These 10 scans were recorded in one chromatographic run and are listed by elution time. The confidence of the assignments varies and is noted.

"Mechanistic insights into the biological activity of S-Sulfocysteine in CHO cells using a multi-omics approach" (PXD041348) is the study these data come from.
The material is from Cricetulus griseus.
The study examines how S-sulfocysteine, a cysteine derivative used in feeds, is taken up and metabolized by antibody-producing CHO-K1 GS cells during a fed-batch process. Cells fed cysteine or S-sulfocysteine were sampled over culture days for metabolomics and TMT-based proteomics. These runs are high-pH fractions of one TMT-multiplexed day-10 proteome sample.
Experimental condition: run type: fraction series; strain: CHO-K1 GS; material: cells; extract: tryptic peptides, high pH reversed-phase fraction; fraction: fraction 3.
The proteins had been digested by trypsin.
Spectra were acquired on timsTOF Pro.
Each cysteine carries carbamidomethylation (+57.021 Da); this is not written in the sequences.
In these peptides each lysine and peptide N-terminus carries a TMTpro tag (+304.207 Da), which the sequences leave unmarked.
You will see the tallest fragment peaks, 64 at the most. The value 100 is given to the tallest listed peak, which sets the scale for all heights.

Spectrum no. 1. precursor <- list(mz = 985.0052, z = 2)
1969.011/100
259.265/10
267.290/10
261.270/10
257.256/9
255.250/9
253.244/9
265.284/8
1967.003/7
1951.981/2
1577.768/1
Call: SPSGPVCTCPNGK 0.60
Marked peaks:
1577.768: y12+
1969.011: p+

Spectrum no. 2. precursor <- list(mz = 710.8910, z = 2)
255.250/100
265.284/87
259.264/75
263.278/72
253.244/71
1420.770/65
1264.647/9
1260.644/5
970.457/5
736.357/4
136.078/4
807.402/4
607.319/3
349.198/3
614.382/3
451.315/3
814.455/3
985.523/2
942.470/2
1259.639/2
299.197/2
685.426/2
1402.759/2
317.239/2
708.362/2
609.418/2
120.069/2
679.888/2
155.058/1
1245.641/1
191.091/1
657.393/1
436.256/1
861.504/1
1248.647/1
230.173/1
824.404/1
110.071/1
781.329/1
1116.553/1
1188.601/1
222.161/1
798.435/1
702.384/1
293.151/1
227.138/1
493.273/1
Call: MGNEAYK 0.80
Marked peaks:
136.078: immonium Y
436.256: b1+
451.315: y1+
493.273: b2+
607.319: b3+
614.382: y2+
685.426: y3+
702.384: p-NH3++
708.362: a4+
736.357: b4+
807.402: b5+
814.455: y4+
970.457: b6+
985.523: y6+
1420.770: p+

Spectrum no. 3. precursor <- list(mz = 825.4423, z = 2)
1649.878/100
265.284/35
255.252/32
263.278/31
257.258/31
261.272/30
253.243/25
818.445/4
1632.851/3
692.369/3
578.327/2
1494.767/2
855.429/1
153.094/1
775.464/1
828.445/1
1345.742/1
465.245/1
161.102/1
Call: CINYTNEK 0.65
Marked peaks:
465.245: b1+
578.327: b2+
692.369: b3+
855.429: b4+
1649.878: p+

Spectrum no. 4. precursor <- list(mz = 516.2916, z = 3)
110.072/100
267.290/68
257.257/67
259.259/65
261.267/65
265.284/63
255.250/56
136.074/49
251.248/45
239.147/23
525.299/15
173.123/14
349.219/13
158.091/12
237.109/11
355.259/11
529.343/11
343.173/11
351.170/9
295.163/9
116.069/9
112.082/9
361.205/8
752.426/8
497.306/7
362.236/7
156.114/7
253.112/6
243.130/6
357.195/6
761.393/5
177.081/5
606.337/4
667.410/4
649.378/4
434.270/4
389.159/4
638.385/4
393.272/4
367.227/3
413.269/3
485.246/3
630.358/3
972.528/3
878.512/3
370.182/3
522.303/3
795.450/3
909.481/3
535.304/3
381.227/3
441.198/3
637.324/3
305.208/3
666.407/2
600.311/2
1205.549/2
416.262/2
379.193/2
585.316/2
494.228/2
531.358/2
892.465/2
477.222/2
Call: GYLNEHLQLR 0.85
Marked peaks:
110.072: immonium H
136.074: immonium Y
158.091: y1-NH3+
362.236: b1+
416.262: y3+
497.306: a2+
525.299: b2+
529.343: y4+
638.385: b3+
649.378: y5-NH3+
666.407: y5+
752.426: b4+
795.450: y6+
892.465: y7-NH3+
909.481: y7+

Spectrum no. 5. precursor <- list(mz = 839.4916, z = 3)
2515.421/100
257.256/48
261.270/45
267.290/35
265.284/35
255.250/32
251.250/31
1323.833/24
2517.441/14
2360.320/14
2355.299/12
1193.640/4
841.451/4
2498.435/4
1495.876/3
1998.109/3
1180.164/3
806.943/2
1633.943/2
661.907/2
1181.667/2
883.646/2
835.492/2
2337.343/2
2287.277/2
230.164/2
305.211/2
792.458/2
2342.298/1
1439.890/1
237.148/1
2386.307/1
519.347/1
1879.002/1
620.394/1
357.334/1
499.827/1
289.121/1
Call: TITQSVSGDPEVDKK 0.60
Marked peaks:
499.827: y3++
519.347: b2+
620.394: b3+
835.492: b5+
1193.640: b9+
1323.833: y6+
1495.876: y8+
1998.109: y13+

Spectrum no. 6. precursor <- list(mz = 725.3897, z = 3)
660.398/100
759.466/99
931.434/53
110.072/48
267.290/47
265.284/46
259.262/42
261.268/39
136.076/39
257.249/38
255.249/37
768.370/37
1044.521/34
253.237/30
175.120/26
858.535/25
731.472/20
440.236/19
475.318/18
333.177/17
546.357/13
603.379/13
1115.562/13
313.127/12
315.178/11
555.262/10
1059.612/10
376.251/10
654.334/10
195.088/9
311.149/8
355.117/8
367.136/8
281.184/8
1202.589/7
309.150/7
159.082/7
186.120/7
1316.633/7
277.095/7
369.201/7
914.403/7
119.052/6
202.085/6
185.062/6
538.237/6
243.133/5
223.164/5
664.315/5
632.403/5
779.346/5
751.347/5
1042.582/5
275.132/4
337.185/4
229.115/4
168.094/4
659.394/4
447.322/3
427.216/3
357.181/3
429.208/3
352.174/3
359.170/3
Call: AVAGGVVNSALYNVDAGHR 0.99
Marked peaks:
110.072: immonium H
136.076: immonium Y
175.120: y1+
195.088: int GH
352.174: y3-NH3+
369.201: y3+
376.251: b1+
440.236: y4+
447.322: a2+
475.318: b2+
538.237: y5-NH3+
546.357: b3+
555.262: y5+
603.379: b4+
632.403: a5+
654.334: y6+
660.398: b5+
731.472: a6+
751.347: y7-NH3+
759.466: b6+
768.370: y7+
858.535: b7+
914.403: y8-NH3+
931.434: y8+
1042.582: b9-NH3+
1044.521: y9+
1059.612: b9+
1115.562: y10+
1202.589: y11+
1316.633: y12+

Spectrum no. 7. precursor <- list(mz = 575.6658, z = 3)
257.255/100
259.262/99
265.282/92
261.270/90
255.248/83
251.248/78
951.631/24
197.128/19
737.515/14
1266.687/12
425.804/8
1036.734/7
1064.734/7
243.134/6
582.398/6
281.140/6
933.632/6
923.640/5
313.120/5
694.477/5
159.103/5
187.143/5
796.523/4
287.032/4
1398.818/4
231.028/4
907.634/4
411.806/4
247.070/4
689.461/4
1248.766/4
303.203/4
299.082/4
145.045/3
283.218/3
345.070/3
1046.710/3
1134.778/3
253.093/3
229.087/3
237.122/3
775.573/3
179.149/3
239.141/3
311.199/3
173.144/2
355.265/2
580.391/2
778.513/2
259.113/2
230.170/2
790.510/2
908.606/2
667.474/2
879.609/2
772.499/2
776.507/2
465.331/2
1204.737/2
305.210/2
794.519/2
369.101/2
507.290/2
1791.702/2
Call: KITISN(-17.03)CGQL 0.30 or KITISNCGQ(-17.03)L 0.05
Marked peaks for the leading candidate:
243.134: y2-NH3+
425.804: b2++
737.515: b1+
923.640: a3+
933.632: b3-H2O+
951.631: b3+
1036.734: a4+
1046.710: b4-H2O+
1064.734: b4+
1248.766: b6+

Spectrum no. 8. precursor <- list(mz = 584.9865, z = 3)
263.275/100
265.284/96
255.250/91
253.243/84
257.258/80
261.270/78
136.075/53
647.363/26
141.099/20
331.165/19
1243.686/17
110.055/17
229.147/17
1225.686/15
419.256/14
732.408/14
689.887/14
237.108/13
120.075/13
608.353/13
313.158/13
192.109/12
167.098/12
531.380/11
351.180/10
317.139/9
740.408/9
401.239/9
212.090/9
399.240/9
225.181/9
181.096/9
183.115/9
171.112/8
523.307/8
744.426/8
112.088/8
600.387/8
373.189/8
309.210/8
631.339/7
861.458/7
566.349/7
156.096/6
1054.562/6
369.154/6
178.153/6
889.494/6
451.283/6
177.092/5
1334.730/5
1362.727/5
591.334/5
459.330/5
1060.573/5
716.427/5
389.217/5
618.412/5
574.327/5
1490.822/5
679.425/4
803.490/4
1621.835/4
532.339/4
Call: NLDIERPTYTNL 0.70
Marked peaks:
112.088: immonium R-NH3
136.075: immonium Y
419.256: b1+
523.307: b6++
532.339: b2+
647.363: b3+
889.494: b5+
1225.686: b8-H2O+
1243.686: b8+
1621.835: b11+

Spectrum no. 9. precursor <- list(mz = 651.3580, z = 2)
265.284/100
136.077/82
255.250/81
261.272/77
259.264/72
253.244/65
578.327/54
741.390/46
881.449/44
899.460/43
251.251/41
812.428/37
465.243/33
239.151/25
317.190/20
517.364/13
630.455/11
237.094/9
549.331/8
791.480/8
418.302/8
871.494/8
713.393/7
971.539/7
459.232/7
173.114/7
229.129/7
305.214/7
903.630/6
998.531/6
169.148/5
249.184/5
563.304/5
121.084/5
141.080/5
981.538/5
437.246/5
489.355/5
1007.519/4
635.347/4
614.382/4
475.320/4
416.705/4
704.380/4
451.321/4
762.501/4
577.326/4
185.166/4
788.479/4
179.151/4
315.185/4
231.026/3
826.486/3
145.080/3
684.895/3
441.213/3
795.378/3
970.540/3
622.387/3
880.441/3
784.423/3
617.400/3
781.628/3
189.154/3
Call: CLYASVLTA 0.95
Marked peaks:
136.077: immonium Y
305.214: cleaved tag
437.246: a1+
465.243: b1+
578.327: b2+
713.393: a3+
741.390: b3+
812.428: b4+
881.449: b5-H2O+
899.460: b5+
998.531: b6+

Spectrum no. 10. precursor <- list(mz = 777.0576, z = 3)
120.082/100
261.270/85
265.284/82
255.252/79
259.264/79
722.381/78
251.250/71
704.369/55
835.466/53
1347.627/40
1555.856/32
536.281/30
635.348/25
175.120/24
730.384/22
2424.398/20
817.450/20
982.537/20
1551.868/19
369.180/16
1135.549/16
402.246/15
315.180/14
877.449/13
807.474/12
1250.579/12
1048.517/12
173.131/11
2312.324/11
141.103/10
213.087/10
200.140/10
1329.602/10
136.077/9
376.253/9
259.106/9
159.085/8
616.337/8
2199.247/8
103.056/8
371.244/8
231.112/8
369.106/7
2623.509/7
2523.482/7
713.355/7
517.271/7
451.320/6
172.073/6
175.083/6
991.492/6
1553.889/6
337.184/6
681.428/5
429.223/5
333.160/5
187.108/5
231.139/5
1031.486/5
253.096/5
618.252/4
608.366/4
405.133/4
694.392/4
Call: ACVSIFPDSGNFNVDNIR 0.99
Marked peaks:
120.082: immonium F
172.073: int GN
175.120: y1+
187.108: int VS
213.087: int PD
259.106: int SGN
376.253: b1+
402.246: y3+
517.271: y4+
536.281: b2+
616.337: y5+
618.252: int PDSGNF
635.348: b3+
694.392: a4+
704.369: b4-H2O+
713.355: y6-NH3+
722.381: b4+
730.384: y6+
807.474: a5+
817.450: b5-H2O+
835.466: b5+
877.449: y7+
982.537: b6+
991.492: y8+
1031.486: y9-NH3+
1048.517: y9+
1135.549: y10+
1250.579: y11+
1329.602: y12-H2O+
1347.627: y12+